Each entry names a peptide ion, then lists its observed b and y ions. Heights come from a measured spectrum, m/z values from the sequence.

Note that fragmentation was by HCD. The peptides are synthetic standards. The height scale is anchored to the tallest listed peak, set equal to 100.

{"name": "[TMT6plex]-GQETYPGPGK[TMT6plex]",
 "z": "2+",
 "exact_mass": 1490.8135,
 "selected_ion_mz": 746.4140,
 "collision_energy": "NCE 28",
 "mz_array": [287.192, 376.276, 415.250, 433.297, 530.350, 544.293, 587.371, 645.341, 684.424, 808.404, 847.488, 905.457, 948.535, 962.478, 1077.578, 1116.552, 1205.636],
 "intensity_array": [5, 5, 8, 1, 14, 17, 8, 21, 100, 64, 13, 2, 11, 8, 4, 3, 2],
 "annotation": ["b1", "y1", "b2", "y2", "y3", "b3", "y4", "b4", "y5", "b5", "y6", "b6", "y7", "b7", "y8", "b9", "y9"]}

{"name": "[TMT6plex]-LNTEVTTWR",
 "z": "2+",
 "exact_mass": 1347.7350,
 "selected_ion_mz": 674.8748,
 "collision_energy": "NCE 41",
 "mz_array": [175.119, 343.254, 361.198, 457.297, 462.246, 558.345, 563.294, 662.362, 687.387, 786.456, 791.405, 887.504, 892.452, 988.551, 1006.495],
 "intensity_array": [52, 25, 15, 23, 9, 25, 11, 30, 100, 39, 10, 23, 12, 9, 28],
 "annotation": ["y1", "b1", "y2", "b2", "y3", "b3", "y4", "y5", "b4", "b5", "y6", "b6", "y7", "b7", "y8"]}

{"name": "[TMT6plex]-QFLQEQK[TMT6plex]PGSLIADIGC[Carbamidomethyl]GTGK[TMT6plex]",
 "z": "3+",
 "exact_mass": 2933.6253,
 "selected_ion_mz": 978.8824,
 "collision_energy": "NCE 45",
 "mz_array": [120.081, 358.229, 376.276, 433.297, 505.297, 534.345, 591.366, 618.381, 680.903, 729.429, 746.440, 751.397, 757.940, 801.456, 808.418, 857.998, 875.482, 921.503, 1003.541, 1007.572, 1036.529, 1107.567, 1220.651, 1333.735, 1360.799, 1574.841],
 "intensity_array": [10, 100, 27, 28, 65, 11, 24, 38, 10, 3, 35, 9, 3, 6, 30, 2, 30, 19, 22, 2, 6, 8, 2, 2, 3, 2],
 "annotation": ["imm. F", "b1", "y1", "y2", "b2", "y3", "y4", "b3", "b7 2+", "b8 2+", "b4", "y5", "b9 2+", "b10 2+", "y6", "b11 2+", "b5", "y7", "b6", "b14 2+", "y8", "y9", "y10", "y11", "b7", "y14"]}

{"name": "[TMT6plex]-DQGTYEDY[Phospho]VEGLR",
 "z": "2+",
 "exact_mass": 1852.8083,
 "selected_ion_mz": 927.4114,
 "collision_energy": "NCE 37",
 "mz_array": [175.119, 288.203, 345.197, 345.224, 473.256, 474.267, 530.277, 573.336, 631.325, 794.388, 816.365, 923.431, 931.392, 1038.458, 1223.498, 1281.487, 1324.546, 1380.556, 1381.567, 1509.626, 1566.620, 1679.704],
 "intensity_array": [100, 15, 81, 60, 43, 23, 25, 9, 34, 25, 65, 27, 17, 80, 9, 18, 6, 6, 14, 14, 5, 8],
 "annotation": ["y1", "y2", "b1", "y3", "b2", "y4", "b3", "y5", "b4", "b5", "y6", "b6", "y7", "b7", "y9", "b8", "y10", "b9", "y11", "y12", "b11", "b12"]}

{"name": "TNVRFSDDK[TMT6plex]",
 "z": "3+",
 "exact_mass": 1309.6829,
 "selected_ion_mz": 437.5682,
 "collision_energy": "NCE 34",
 "mz_array": [216.098, 236.137, 246.155, 353.188, 376.276, 471.267, 491.303, 498.769, 548.303, 605.325, 606.330, 618.336, 693.362, 705.368, 820.395, 840.430],
 "intensity_array": [18, 1, 3, 2, 49, 4, 38, 31, 100, 75, 32, 2, 8, 1, 1, 6],
 "annotation": ["b2", "b4 2+", "y2 2+", "b6 2+", "y1", "b4", "y2", "y6 2+", "y7 2+", "y8 2+", "y3", "b5", "y4", "b6", "b7", "y5"]}

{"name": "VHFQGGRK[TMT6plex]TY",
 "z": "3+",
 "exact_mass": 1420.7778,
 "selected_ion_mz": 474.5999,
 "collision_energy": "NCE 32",
 "mz_array": [182.081, 237.135, 384.203, 455.769, 519.798, 593.333, 640.387, 661.862],
 "intensity_array": [2, 16, 3, 3, 18, 100, 8, 11],
 "annotation": ["y1", "b2", "b3", "y6 2+", "y7 2+", "y8 2+", "y3", "y9 2+"]}

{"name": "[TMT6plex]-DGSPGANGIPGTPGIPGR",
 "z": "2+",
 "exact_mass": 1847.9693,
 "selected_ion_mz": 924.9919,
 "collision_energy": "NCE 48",
 "mz_array": [175.119, 232.140, 329.193, 345.197, 402.219, 442.277, 489.251, 499.299, 586.303, 596.352, 643.325, 714.362, 754.421, 828.405, 851.473, 885.426, 998.510, 1021.579, 1360.733, 1504.787],
 "intensity_array": [70, 5, 95, 100, 62, 8, 97, 5, 3, 45, 38, 26, 3, 38, 35, 52, 9, 5, 6, 5],
 "annotation": ["y1", "y2", "y3", "b1", "b2", "y4", "b3", "y5", "b4", "y6", "b5", "b6", "y8", "b7", "y9", "b8", "b9", "y11", "y15", "y17"]}

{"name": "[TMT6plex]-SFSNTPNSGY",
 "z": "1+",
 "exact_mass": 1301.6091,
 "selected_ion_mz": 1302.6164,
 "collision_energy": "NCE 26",
 "mz_array": [317.202, 464.271, 537.230, 551.303, 638.278, 665.346, 766.393, 839.353, 863.446, 977.489, 986.421, 1064.521, 1121.542],
 "intensity_array": [5, 10, 12, 9, 4, 25, 100, 2, 1, 13, 4, 21, 16],
 "annotation": ["b1", "b2", "y5", "b3", "y6", "b4", "b5", "y8", "b6", "b7", "y9", "b8", "b9"]}

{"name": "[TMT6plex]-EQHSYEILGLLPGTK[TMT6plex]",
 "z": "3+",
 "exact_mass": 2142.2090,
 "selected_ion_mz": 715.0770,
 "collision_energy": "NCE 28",
 "mz_array": [316.202, 356.185, 372.744, 376.276, 437.716, 477.323, 502.238, 534.345, 558.780, 615.322, 624.330, 631.398, 643.833, 700.375, 744.482, 756.917, 857.566, 914.587, 1003.468, 1027.671, 1116.552, 1286.658, 1399.742, 1512.826],
 "intensity_array": [14, 2, 4, 2, 1, 2, 32, 4, 33, 14, 2, 96, 100, 27, 10, 6, 2, 6, 2, 2, 2, 2, 3, 2],
 "annotation": ["y4 2+", "b4 2+", "y5 2+", "y1", "b5 2+", "y2", "b6 2+", "y3", "b7 2+", "b8 2+", "b3", "y4", "b9 2+", "b10 2+", "y5", "b11 2+", "y6", "y7", "b6", "y8", "b7", "b9", "b10", "b11"]}

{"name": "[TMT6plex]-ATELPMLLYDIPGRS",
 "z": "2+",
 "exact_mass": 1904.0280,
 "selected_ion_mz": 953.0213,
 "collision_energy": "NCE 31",
 "mz_array": [301.207, 319.172, 402.255, 416.225, 529.309, 531.298, 631.334, 644.382, 741.434, 807.400, 872.475, 900.500, 920.484, 985.559, 1033.568, 1098.643, 1164.608, 1261.661, 1374.745, 1376.733, 1489.817, 1503.788, 1604.835],
 "intensity_array": [19, 1, 9, 27, 100, 43, 2, 54, 2, 5, 8, 14, 5, 10, 3, 7, 1, 25, 5, 23, 4, 1, 3],
 "annotation": ["b1", "y3", "b2", "y4", "y5", "b3", "y11 2+", "b4", "b5", "y7", "b6", "b14 2+", "y8", "b7", "y9", "b8", "y10", "y11", "y12", "b10", "b11", "y13", "y14"]}

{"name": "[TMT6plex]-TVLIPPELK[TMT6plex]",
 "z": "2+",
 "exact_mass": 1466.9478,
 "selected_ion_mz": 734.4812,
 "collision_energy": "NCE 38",
 "mz_array": [331.218, 358.231, 376.276, 406.758, 430.286, 489.360, 543.370, 618.402, 656.454, 715.455, 812.508, 925.592, 1038.676],
 "intensity_array": [27, 2, 19, 8, 48, 15, 100, 6, 43, 18, 84, 4, 1],
 "annotation": ["b1", "y4 2+", "y1", "y5 2+", "b2", "y2", "b3", "y3", "b4", "y4", "y5", "y6", "y7"]}

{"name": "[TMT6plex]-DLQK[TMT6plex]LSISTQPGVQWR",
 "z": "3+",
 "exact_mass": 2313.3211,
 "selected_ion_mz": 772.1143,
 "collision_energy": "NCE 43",
 "mz_array": [175.119, 345.197, 361.198, 472.302, 489.257, 528.845, 572.361, 586.340, 588.325, 628.903, 645.347, 672.419, 722.942, 742.399, 786.972, 864.009, 865.002, 870.458, 943.598, 971.506, 985.573, 1056.682, 1058.538, 1143.714, 1171.622, 1258.654, 1371.738],
 "intensity_array": [62, 100, 19, 54, 13, 36, 70, 42, 7, 21, 9, 25, 12, 67, 21, 4, 4, 13, 4, 10, 4, 4, 25, 4, 9, 17, 9],
 "annotation": ["y1", "b1", "y2", "b4 2+", "y3", "b5 2+", "b6 2+", "b3", "y4", "b7 2+", "y5", "b8 2+", "b9 2+", "y6", "b10 2+", "b12 2+", "y13 2+", "y7", "b4", "y8", "y15 2+", "b5", "y9", "b6", "y10", "y11", "y12"]}